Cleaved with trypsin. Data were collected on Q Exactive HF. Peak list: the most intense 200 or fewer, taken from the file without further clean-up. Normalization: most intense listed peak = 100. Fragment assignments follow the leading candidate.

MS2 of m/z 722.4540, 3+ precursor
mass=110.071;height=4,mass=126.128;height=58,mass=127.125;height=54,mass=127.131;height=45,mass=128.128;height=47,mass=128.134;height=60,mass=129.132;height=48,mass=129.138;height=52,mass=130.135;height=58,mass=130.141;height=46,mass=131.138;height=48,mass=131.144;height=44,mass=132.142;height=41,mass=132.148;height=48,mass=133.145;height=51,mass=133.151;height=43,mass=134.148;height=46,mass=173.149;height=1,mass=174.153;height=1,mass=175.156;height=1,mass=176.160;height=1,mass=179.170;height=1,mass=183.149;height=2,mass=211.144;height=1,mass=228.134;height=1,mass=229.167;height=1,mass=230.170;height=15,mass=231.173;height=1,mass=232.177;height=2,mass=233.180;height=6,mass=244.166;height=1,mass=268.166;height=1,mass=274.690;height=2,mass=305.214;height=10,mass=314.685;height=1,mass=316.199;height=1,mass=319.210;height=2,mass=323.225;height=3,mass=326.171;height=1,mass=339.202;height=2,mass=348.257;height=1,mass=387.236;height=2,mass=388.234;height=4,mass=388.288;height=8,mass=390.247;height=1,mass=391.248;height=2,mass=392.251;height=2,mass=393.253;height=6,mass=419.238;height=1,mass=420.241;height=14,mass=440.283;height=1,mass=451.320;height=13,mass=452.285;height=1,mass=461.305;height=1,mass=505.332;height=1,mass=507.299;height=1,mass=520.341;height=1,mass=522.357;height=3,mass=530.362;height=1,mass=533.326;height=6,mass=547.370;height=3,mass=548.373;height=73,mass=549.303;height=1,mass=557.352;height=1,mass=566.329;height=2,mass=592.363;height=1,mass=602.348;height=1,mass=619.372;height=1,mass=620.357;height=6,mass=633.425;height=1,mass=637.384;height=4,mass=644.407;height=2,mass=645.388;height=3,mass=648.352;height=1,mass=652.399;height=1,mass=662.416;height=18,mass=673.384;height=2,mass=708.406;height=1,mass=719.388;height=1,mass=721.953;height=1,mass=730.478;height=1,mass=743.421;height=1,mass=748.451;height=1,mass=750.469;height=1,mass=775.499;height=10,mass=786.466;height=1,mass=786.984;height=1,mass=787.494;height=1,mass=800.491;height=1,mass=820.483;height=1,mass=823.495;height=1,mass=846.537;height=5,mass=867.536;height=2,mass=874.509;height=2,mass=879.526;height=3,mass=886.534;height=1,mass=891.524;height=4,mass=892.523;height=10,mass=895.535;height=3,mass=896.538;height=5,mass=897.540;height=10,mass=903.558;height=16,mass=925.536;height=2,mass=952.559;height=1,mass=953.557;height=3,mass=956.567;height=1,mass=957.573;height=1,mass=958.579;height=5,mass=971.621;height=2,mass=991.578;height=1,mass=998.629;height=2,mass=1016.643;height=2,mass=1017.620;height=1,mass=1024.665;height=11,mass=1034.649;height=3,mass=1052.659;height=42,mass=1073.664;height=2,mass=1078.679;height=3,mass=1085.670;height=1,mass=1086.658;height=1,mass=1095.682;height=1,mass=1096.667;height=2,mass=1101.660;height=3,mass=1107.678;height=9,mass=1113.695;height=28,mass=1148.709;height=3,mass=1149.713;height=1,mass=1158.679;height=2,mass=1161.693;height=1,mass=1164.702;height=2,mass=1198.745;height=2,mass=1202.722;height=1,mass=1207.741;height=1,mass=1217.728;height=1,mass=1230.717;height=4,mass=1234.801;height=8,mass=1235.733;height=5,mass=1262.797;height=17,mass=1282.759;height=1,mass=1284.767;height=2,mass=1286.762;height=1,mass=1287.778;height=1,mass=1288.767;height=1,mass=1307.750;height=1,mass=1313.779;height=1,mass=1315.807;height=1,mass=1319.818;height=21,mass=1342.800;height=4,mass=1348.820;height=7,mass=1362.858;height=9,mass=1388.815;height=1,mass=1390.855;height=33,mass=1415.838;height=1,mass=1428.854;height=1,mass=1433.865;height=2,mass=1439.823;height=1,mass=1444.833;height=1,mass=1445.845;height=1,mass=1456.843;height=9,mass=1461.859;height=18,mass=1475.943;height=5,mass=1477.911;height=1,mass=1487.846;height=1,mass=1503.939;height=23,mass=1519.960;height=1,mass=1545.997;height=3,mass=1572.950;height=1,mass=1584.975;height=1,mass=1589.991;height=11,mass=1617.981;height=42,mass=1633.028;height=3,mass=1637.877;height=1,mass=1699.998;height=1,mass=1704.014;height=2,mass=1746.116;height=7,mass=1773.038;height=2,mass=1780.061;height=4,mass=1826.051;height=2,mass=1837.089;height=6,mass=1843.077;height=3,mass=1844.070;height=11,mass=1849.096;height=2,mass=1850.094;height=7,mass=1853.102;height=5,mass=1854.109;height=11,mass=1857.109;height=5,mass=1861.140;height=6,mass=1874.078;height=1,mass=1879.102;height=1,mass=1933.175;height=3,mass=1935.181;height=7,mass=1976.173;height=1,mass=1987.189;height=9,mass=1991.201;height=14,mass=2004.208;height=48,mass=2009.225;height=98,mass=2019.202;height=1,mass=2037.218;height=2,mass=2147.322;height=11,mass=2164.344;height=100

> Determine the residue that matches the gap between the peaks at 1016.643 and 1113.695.
The difference is 97.052, which corresponds to proline (P), residue mass 97.053.

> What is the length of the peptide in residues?
12 residues long.

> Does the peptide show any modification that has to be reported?
Yes. What should be reported: a TMTpro tag on the N-terminus, a TMTpro tag on K4 and a TMTpro tag on K12.

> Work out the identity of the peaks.
126.128 = reporter | 127.125 = reporter | 127.131 = reporter | 128.128 = reporter | 128.134 = reporter | 129.132 = reporter | 129.138 = reporter | 130.135 = reporter | 130.141 = reporter | 131.138 = reporter | 131.144 = reporter | 132.142 = reporter | 132.148 = reporter | 133.145 = reporter | 133.151 = reporter | 134.148 = reporter | 268.166 = int(PIG) | 274.690 = y2^2 | 305.214 = tag ion | 339.202 = int(PIGA) | 392.251 = a1 | 420.241 = b1 | 451.320 = y1 | 452.285 = y6^2 | 505.332 = a2 | 530.362 = y2-H2O | 533.326 = b2 | 548.373 = y2 | 557.352 = y8^2 | 566.329 = int(PIGALN) | 592.363 = a3 | 602.348 = b3-H2O | 620.357 = b3 | 633.425 = int(LSK(+304.21)) | 644.407 = y3-H2O | 645.388 = y3-NH3 | 662.416 = y3 | 730.478 = int(LSK(+304.21)P) | 775.499 = y4 | 800.491 = b10-H2O^2 | 846.537 = y5 | 886.534 = y6-NH3 | 903.558 = y6 | 1016.643 = y7 | 1024.665 = a4 | 1034.649 = b4-H2O | 1052.659 = b4 | 1096.667 = y8-NH3 | 1113.695 = y8 | 1234.801 = a6 | 1262.797 = b6 | 1319.818 = b7 | 1362.858 = a8 | 1390.855 = b8 | 1475.943 = a9 | 1503.939 = b9 | 1545.997 = y9 | 1589.991 = a10 | 1617.981 = b10 | 1633.028 = y10 | 1746.116 = y11

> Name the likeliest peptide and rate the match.
#1 (+304.21)-DLSK(+304.21)PIGALNPK(+304.21): 99%